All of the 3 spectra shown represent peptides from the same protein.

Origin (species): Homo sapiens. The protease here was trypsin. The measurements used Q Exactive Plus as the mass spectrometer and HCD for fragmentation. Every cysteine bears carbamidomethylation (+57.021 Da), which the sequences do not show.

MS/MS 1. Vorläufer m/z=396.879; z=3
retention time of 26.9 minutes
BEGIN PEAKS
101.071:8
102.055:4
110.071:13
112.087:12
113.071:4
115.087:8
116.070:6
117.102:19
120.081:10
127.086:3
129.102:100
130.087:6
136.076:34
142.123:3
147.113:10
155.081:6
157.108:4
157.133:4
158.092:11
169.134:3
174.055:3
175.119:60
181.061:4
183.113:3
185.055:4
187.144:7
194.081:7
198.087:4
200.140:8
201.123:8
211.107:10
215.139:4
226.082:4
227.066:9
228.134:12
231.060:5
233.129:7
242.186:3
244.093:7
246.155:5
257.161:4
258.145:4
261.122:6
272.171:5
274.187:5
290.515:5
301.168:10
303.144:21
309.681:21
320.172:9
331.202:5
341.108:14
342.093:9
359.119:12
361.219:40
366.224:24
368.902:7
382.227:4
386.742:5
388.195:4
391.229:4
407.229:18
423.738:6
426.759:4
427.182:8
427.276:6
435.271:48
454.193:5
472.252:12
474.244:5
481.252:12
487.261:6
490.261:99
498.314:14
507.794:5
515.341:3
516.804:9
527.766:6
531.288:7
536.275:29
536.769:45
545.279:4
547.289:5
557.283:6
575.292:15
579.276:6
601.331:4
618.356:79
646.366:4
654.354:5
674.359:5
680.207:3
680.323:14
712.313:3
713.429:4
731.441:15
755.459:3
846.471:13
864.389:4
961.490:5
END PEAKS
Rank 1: VQDDIKESVR
Match confidence: very strong
Peak identities:
m/z 101.071: imm. Q
m/z 102.055: imm. E
m/z 112.087: imm. R-NH3
m/z 157.108: y1-H2O+
m/z 158.092: y1-NH3+
m/z 175.119: y1+
m/z 200.140: a2+
m/z 211.107: b2-NH3+
m/z 228.134: b2+
m/z 231.060: internal DD
m/z 242.186: internal IK
m/z 244.093: internal QD
m/z 257.161: y2-NH3+
m/z 258.145: internal KE
m/z 274.187: y2+
m/z 301.168: y5-NH3++
m/z 309.681: y5++
m/z 359.119: internal QDD
m/z 361.219: y3+
m/z 366.224: y6++
m/z 423.738: y7++
m/z 472.252: y4-H2O+
m/z 481.252: y8++
m/z 490.261: y4+
m/z 536.275: y9-H2O++
m/z 536.769: y9-NH3++
m/z 545.279: y9++
m/z 601.331: y5-NH3+
m/z 618.356: y5+
m/z 713.429: y6-H2O+
m/z 731.441: y6+
m/z 846.471: y7+
m/z 961.490: y8+

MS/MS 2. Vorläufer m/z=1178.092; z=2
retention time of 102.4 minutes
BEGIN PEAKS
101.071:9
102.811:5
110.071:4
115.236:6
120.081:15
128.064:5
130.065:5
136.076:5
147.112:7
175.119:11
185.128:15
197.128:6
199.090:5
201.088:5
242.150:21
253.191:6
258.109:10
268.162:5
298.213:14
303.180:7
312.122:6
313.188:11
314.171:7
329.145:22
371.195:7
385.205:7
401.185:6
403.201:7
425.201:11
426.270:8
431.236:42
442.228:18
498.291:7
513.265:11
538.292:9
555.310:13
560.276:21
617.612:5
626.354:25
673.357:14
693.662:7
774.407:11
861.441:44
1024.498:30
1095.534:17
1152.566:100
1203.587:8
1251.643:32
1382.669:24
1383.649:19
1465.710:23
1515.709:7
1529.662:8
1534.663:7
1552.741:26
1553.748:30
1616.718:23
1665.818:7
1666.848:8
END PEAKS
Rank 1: LAIQEALSM[Oxidation]MVGAYSTLEGAQR
Match confidence: very strong
Peak identities:
m/z 101.071: imm. Q
m/z 136.076: imm. Y
m/z 175.119: y1+
m/z 185.128: b2+
m/z 201.088: internal EA
m/z 242.150: internal IQ
m/z 258.109: internal QE
m/z 298.213: b3+
m/z 303.180: y2+
m/z 313.188: internal AIQ
m/z 314.171: internal EAL
m/z 329.145: internal QEA
m/z 426.270: b4+
m/z 431.236: y4+
m/z 442.228: internal AIQE
m/z 538.292: b5-NH3+
m/z 555.310: b5+
m/z 560.276: y5+
m/z 626.354: b6+
m/z 673.357: y6+
m/z 774.407: y7+
m/z 861.441: y8+
m/z 1024.498: y9+
m/z 1095.534: y10+
m/z 1152.566: y11+
m/z 1203.587: b11+
m/z 1251.643: y12+
m/z 1382.669: y13+
m/z 1465.710: y14-CH4SO+
m/z 1552.741: y15-CH4SO+
m/z 1553.748: y15-CH4SO+ isotope
m/z 1616.718: y15+
m/z 1665.818: b16-NH3+

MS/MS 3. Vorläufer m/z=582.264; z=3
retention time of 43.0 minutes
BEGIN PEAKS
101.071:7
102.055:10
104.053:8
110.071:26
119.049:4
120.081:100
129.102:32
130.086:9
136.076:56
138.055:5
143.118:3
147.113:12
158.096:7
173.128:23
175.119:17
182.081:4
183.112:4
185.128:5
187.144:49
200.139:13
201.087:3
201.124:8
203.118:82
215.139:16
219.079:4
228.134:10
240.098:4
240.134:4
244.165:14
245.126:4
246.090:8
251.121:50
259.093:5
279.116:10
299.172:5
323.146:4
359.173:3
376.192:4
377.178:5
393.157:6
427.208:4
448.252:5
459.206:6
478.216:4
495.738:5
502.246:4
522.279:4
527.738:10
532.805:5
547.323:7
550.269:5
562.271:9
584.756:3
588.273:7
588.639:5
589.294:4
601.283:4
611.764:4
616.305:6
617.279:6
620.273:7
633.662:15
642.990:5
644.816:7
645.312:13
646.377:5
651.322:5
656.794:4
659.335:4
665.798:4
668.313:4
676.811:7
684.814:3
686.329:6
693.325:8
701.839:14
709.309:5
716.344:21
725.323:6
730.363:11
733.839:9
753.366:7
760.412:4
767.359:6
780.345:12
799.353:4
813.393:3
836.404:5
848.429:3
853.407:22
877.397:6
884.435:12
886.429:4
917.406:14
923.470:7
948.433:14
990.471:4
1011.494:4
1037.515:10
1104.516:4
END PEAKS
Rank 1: FMNLANHHAM[Oxidation]WNSR
Match confidence: very strong
Peak identities:
m/z 104.053: imm. M
m/z 110.071: imm. H
m/z 120.081: imm. F
m/z 175.119: y1+
m/z 245.126: y2-NH3+
m/z 251.121: a2+
m/z 279.116: b2+
m/z 299.172: internal NLA
m/z 323.146: internal ANH
m/z 359.173: internal MNL
m/z 376.192: y3+
m/z 393.157: b3+
m/z 427.208: y7-CH4SO++
m/z 459.206: y7++
m/z 495.738: y8-CH4SO++
m/z 527.738: y8++
m/z 562.271: y4+
m/z 584.756: y9++
m/z 588.273: y10-CH4SO++
m/z 611.764: y10-NH3++
m/z 620.273: y10++
m/z 644.816: y11-CH4SO++
m/z 645.312: y5-CH4SO+
m/z 676.811: y11++
m/z 701.839: y12-CH4SO++
m/z 709.309: y5+
m/z 716.344: y6-CH4SO+
m/z 725.323: y12-NH3++
m/z 733.839: y12++
m/z 767.359: y13-CH4SO++
m/z 780.345: y6+
m/z 799.353: y13++
m/z 853.407: y7-CH4SO+
m/z 917.406: y7+
Probably co-isolated: TLAM[Oxidation]LDEEPK/2 at m/z 581.79, with y1+ 147.113, b2+ 215.139, y2+ 244.165, y4+ 502.246, y5+ 617.279, y6+ 730.363, y7+ 877.397, y8+ 948.433

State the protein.
Proteasome adapter and scaffold protein ECM29 (ECPAS, Q5VYK3).